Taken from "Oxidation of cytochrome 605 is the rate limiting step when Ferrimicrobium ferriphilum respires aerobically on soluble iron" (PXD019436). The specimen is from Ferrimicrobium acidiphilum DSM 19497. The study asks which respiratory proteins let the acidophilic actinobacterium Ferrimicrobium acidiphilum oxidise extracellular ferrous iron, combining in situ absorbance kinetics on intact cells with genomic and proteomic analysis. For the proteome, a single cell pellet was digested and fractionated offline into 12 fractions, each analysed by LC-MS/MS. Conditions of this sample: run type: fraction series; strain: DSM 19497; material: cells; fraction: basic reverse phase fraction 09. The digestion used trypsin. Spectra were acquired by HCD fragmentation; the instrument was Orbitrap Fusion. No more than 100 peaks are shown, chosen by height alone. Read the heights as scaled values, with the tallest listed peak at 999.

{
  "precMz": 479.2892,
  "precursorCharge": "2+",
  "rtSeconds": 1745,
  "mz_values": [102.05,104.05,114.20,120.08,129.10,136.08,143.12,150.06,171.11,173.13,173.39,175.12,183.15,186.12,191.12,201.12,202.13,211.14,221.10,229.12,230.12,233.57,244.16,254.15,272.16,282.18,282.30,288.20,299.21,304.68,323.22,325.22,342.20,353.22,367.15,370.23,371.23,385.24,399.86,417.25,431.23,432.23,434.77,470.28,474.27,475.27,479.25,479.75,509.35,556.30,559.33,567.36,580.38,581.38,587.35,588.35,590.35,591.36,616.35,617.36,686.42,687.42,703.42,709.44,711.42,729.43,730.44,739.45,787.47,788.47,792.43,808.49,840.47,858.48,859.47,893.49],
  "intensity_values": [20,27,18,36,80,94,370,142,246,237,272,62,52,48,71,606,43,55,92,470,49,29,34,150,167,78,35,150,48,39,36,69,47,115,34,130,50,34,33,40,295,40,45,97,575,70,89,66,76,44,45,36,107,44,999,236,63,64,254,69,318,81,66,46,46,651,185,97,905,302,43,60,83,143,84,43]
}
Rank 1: AVTVLGQ[Deamidated]IR
Probability correct: 0.99
Share of listed intensity explained: 54%
From protein: Aspartate--tRNA(Asp/Asn) ligase (aspS, A0A0D8FR63)
Organism: Ferrimicrobium acidiphilum
Neutral mass: 956.564 Da
Order not fixed by the main ion series: A1-V2
Interpreted peaks:
- y1 +R, 175.12
- y2 +I, 288.20
- y3 +Q[Deamidated], 417.25
- y4 +G, 474.27
- y5 +L, 587.35
- y6 +V, 686.42
- y7 +T, 787.47
- b2 +AV, 171.11
- b3 +T, 272.16
- y8-H2O++, 434.77
- b3-H2O, 254.15
- b4-H2O, 353.22
- a2, 143.12
- a3, 244.16
- p-H2O++, 470.28
- internal VT-CO, 173.13
- internal VT, 201.12
- internal TVLG, 371.23
- internal VT isotope, 202.13
- y4 isotope, 475.27
- y5 isotope, 588.35
- y6 isotope, 687.42
- y7 isotope, 788.47